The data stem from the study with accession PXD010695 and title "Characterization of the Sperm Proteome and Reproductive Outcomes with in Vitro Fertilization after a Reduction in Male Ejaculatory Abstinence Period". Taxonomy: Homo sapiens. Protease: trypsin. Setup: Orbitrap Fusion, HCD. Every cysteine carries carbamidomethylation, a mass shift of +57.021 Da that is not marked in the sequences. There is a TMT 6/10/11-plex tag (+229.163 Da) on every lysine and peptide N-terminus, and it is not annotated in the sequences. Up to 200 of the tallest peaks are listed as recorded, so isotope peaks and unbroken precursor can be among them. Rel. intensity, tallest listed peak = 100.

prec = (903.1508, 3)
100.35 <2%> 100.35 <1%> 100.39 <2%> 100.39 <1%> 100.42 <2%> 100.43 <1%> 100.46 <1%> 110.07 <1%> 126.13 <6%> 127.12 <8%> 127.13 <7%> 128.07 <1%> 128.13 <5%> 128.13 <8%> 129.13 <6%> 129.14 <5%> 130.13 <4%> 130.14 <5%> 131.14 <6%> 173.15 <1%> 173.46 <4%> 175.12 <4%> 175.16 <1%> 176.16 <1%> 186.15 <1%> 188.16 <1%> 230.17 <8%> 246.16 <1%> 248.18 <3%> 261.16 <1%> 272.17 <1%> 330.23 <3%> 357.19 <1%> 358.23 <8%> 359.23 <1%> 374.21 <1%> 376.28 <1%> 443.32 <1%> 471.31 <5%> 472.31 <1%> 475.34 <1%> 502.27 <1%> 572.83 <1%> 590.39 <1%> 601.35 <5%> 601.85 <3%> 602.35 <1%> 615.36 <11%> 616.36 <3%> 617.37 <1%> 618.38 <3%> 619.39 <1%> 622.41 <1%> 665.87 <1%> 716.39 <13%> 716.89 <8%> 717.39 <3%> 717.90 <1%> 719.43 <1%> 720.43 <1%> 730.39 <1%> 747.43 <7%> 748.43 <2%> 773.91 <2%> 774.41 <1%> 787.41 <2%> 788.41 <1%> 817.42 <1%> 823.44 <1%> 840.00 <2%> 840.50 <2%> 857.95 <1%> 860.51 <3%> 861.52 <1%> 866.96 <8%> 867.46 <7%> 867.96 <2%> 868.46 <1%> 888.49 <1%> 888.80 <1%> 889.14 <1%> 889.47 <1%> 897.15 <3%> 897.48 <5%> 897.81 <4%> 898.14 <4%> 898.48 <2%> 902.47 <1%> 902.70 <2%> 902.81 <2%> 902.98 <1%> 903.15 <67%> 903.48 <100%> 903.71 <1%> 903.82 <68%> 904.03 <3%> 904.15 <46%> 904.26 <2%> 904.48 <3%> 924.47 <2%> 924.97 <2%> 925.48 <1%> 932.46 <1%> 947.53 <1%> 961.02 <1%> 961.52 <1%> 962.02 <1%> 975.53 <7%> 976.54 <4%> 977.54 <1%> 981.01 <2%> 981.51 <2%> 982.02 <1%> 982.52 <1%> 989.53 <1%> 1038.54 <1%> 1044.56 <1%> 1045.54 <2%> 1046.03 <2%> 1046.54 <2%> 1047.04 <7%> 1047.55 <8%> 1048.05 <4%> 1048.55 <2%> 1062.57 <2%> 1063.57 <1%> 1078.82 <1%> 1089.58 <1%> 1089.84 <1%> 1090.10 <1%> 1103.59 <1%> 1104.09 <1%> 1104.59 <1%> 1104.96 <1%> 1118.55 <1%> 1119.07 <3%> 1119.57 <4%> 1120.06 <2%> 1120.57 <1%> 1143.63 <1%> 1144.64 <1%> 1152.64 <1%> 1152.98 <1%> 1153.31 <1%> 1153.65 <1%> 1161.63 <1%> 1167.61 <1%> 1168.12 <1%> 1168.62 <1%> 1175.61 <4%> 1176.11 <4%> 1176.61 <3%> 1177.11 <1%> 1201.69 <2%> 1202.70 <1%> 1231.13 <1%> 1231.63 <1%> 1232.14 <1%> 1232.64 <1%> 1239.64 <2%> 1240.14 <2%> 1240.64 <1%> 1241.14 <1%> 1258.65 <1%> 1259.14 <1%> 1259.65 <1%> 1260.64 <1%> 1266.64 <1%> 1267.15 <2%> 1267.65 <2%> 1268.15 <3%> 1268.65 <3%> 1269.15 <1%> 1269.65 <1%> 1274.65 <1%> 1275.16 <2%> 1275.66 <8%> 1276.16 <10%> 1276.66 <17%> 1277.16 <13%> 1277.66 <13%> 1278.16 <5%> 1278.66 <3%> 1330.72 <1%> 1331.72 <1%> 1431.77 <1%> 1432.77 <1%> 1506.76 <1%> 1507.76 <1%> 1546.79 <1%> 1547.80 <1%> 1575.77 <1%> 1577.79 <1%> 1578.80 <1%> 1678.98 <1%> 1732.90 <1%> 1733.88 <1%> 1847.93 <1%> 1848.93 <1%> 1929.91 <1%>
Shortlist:
1. QLFEIDSVDTEGKGDIQQAR	confident
PTMs: only the fixed ones | Calculated mass: 2706.4230 Da | Precursor mass error: +2.8 ppm | Bonds covered: 19 of 19 | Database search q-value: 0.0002 | Organism: Homo sapiens | Residues whose order the peaks leave open: none
Peaks accounted for: y1 (175.12), y2 (246.16), y3 (374.21), y4 (502.27), y5 (615.36), y6 (730.39), y7 (787.41), y8²⁺ (572.83), y9 (1201.69), y9²⁺ (601.35), y10 (1330.72), y10²⁺ (665.87), y11 (1431.77), y11²⁺ (716.39), y12 (1546.79), y12²⁺ (773.91), y13²⁺ (823.44), y14 (1732.90), y14²⁺ (866.96), y15 (1847.93), y15²⁺ (924.47), y16²⁺ (981.01), y17²⁺ (1045.54), y18²⁺ (1119.07), y19²⁺ (1175.61), b1 (358.23), b2 (471.31), b3 (618.38), b4 (747.43), b5 (860.51), b6 (975.53), b7 (1062.57), b8 (1161.63), b11 (1506.76), b13²⁺ (961.02), b14²⁺ (989.53), b15²⁺ (1047.04), b16²⁺ (1103.59), b17²⁺ (1167.61), b19²⁺ (1267.15), y3-NH3 (357.19), y14-H2O²⁺ (857.95), b7-H2O (1044.56), b8-H2O (1143.63), b9-H2O (1258.65), b15-NH3²⁺ (1038.54), a1 (330.23), a2 (443.32), a3 (590.39), a4 (719.43), precursor-H2O³⁺ (897.15), precursor³⁺ (903.15), internal LF (261.16), tag ion (230.17), tag reporter (126.13), tag reporter (127.12), tag reporter (127.13), tag reporter (128.13), tag reporter (128.13), tag reporter (129.13), tag reporter (129.14), tag reporter (130.13), tag reporter (130.14), tag reporter (131.14), b1 13C (359.23), b2 13C (472.31), y9²⁺ 13C (601.85), y9²⁺ 13C2 (602.35), y5 13C (616.36), b3 13C (619.39), y11²⁺ 13C (716.89), y11²⁺ 13C2 (717.39), y11²⁺ 13C3 (717.90), a4 13C (720.43), b4 13C (748.43), y12²⁺ 13C (774.41), y7 13C (788.41), b5 13C (861.52), y14²⁺ 13C (867.46), y14²⁺ 13C2 (867.96), y14²⁺ 13C3 (868.46), precursor-H2O³⁺ 13C (897.48), precursor-H2O³⁺ 13C2 (897.81), precursor-H2O³⁺ 13C3 (898.14), precursor³⁺ 13C (903.48), precursor³⁺ 13C2 (903.82), precursor³⁺ 13C3 (904.15), y15²⁺ 13C (924.97), y15²⁺ 13C2 (925.48), b13²⁺ 13C (961.52), b13²⁺ 13C2 (962.02), b6 13C (976.54), b6 13C2 (977.54), y16²⁺ 13C (981.51), y16²⁺ 13C2 (982.02), y16²⁺ 13C3 (982.52), y17²⁺ 13C (1046.03), b15²⁺ 13C (1047.55), b15²⁺ 13C2 (1048.05), b15²⁺ 13C3 (1048.55), b7 13C (1063.57), b16²⁺ 13C (1104.09), b16²⁺ 13C2 (1104.59), y18²⁺ 13C (1119.57), y18²⁺ 13C2 (1120.06), y18²⁺ 13C3 (1120.57), b8-H2O 13C (1144.64), b17²⁺ 13C (1168.12), b17²⁺ 13C2 (1168.62), y19²⁺ 13C (1176.11), y19²⁺ 13C2 (1176.61), y19²⁺ 13C3 (1177.11), y9 13C (1202.70), b9-H2O 13C (1259.65), b9-H2O 13C2 (1260.64), b19²⁺ 13C (1267.65), b19²⁺ 13C2 (1268.15), b19²⁺ 13C3 (1268.65), y10 13C (1331.72), y11 13C (1432.77), b11 13C (1507.76), y12 13C (1547.80), y15 13C (1848.93)